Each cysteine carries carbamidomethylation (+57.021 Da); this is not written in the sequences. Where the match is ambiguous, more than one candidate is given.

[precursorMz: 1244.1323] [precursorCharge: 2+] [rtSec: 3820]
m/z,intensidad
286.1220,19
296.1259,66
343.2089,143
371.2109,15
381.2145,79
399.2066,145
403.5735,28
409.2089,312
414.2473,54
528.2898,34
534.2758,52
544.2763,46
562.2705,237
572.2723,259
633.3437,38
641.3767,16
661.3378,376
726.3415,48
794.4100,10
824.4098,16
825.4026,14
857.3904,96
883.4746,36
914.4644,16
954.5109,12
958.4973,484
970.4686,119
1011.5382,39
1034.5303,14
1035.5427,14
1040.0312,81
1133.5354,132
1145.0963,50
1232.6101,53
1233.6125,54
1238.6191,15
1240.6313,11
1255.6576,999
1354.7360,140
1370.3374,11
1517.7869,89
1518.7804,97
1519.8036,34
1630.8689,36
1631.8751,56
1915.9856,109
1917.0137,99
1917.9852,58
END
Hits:
* (pyro)-QSPLYPGMLYVPFGANQLNAPAR | 99%
Mods: cyclisation to pyroglutamate on the N-terminus
Molecular formula: C115H171N29O31S
Monoisotopic mass: 2486.2417 Da
Precursor mass error: +3.4 ppm
Share of listed intensity explained: 91%
Cleavages seen: 16 of 22
From protein: Ameloblastin (AMBN, Q9NP70)
Organism: Homo sapiens
Observed mass: 2486.250 Da
Stretches of unproven order: Q1-S2, P6-G7, P12-F13, N16-Q17, P21-R23
Explained peaks:
286.1220  internal PGM
296.1259  b3+
343.2089  y3+
381.2145  a4+
399.2066  internal PGML
409.2089  b4+
414.2473  y4+
528.2898  y5+
544.2763  a5+
562.2705  internal PGMLY
572.2723  b5+
641.3767  y6+
661.3378  internal PGMLYV
726.3415  b7+
857.3904  b8+
883.4746  y8+
954.5109  y9+
958.4973  y18++
970.4686  b9+
1011.5382  y10+
1040.0312  y19++
1133.5354  b10+
1145.0963  y21++
1232.6101  b11+
1233.6125  b11+ isotope
1238.6191  y12-NH3+
1255.6576  y12+
1354.7360  y13+
1517.7869  y14+
1518.7804  y14+ isotope
1630.8689  y15+
1631.8751  y15+ isotope
1915.9856  y18+

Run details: Biological source: Homo sapiens. Cleavage enzyme: trypsin. Frag. method: HCD.